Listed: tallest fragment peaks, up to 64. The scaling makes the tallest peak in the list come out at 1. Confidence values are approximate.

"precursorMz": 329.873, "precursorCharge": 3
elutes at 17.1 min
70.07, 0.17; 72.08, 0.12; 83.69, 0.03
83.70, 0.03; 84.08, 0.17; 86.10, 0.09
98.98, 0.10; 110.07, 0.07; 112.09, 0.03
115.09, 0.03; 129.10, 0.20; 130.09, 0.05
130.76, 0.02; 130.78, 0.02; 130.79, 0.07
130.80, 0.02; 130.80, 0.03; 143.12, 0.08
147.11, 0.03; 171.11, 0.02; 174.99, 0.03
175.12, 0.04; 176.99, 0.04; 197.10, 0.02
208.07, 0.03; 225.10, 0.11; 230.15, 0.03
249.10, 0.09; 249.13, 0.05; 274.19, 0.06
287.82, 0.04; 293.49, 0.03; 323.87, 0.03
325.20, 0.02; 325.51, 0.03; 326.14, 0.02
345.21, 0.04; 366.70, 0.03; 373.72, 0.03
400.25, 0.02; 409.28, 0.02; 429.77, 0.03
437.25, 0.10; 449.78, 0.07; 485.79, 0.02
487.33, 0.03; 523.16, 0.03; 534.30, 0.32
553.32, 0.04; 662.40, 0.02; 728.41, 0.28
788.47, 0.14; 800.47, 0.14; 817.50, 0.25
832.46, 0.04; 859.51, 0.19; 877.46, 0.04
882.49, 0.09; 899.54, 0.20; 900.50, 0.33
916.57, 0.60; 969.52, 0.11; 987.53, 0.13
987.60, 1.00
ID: AVRSSARLK
Chance of being right: 0.98
Close rivals: none close
PTMs: none
Molecular formula: C41H78N16O12
Share of listed intensity explained: 53%
Bond coverage: 5 of 8
Protein's organism: Homo sapiens
Neutral mass: 986.597 Da
Order not shown by the fragments: R3-S5, A6-R7
Matched peaks:
precursor+ 987.60
y8+ 916.57
b7+ 728.41
y7+ 817.50
y1-H2O+ 129.10
y8-NH3+ 899.54
imm K-NH3 84.08
y7-NH3+ 800.47
imm V 72.08
imm L/I 86.10
a2+ 143.12
y8-H2O++ 449.78
y1-NH3+ 130.09
y4+ 487.33
precursor-H2O+++ 323.87
y1+ 147.11
imm R-NH3 112.09
y7-H2O++ 400.25
b2+ 171.11

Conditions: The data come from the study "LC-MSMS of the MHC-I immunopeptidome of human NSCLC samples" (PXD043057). The biological source of the sample is Homo sapiens. Conditions of this sample: material: lung tumor tissue; clinical group: non-small cell lung carcinoma; extract: MHC class I immunoprecipitation (W6/32), eluted peptides. Prep note: protease digestion skipped. Instrument | orbitrap.